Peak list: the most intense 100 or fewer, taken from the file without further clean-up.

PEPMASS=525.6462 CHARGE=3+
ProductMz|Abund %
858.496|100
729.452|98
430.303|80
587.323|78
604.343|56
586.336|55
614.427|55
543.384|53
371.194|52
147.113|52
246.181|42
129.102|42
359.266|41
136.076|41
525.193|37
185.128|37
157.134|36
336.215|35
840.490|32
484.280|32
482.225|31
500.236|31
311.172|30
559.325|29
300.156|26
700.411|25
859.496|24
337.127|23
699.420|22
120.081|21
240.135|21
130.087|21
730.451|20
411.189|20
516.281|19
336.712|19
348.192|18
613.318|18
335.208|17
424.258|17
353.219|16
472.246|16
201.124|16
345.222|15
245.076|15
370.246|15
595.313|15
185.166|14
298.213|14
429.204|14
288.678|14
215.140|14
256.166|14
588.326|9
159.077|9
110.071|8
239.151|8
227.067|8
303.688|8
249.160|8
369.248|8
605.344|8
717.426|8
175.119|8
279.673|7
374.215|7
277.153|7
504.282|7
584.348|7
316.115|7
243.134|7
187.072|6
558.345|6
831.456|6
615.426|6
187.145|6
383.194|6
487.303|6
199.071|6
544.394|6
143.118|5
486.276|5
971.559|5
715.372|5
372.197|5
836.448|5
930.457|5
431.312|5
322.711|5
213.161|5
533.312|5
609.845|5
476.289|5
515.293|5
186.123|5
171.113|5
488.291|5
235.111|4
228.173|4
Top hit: QKLYAIEDALALVK, 0.99
Chemical formula: C73H123N17O21 | Theoretical neutral mass: 1573.9079 Da | Precursor error: +5.6 ppm | Matched intensity: 72% | Order taken from the database: Q1-L3
Peak annotations: 120.081 b2-H2O^2, 129.102 y1-H2O, 130.087 y1-NH3, 136.076 Y immonium, 147.113 y1, 157.134 int. AI-CO, 159.077 int. DA-CO, 185.128 int. AI, 185.166 int. LV-CO, 187.072 int. DA, 213.161 int. LV, 215.140 int. IE-CO, 227.067 int. ED-H2O, 228.173 y2-H2O, 239.151 b2-H2O, 240.135 b2-NH3, 243.134 int. IE, 245.076 int. ED, 246.181 y2, 249.160 int. LY-CO, 256.166 int. ALA, 277.153 int. LY, 298.213 int. LAL, 300.156 int. DAL, 316.115 int. EDA, 348.192 int. LYA, 353.219 b3-NH3, 359.266 y3, 369.248 int. ALAL, 370.246 b3, 371.194 int. DALA, 372.197 int. DALA isotope, 430.303 y4, 472.246 b8-H2O^2, 476.289 int. KLYA, 515.293 b4-H2O, 516.281 b4-NH3, 533.312 b4, 543.384 y5, 586.336 b5-H2O, 587.323 b5-NH3, 588.326 b5-NH3 isotope, 604.343 b5, 605.344 b5 isotope, 614.427 y6, 615.426 y6 isotope, 699.420 b6-H2O, 700.411 b6-NH3, 717.426 b6, 729.452 y7, 730.451 y7 isotope, 840.490 y8-H2O, 858.496 y8, 859.496 y8 isotope, 971.559 y9

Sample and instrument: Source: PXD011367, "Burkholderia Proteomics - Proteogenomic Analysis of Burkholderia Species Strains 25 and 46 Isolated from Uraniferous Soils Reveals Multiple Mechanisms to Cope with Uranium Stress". Species: Burkholderia sp. H5.7(2011). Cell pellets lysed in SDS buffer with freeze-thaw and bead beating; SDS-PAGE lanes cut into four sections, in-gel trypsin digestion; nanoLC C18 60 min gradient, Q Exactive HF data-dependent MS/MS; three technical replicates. Conditions of this sample: strain: SRS-46; genome: SAMN08567954; material: cells; treatment: untreated (no uranium); dose: 0 µM uranium; time: 1 day; medium: 4 M medium with 0.04% yeast extract. The proteins had been digested by trypsin.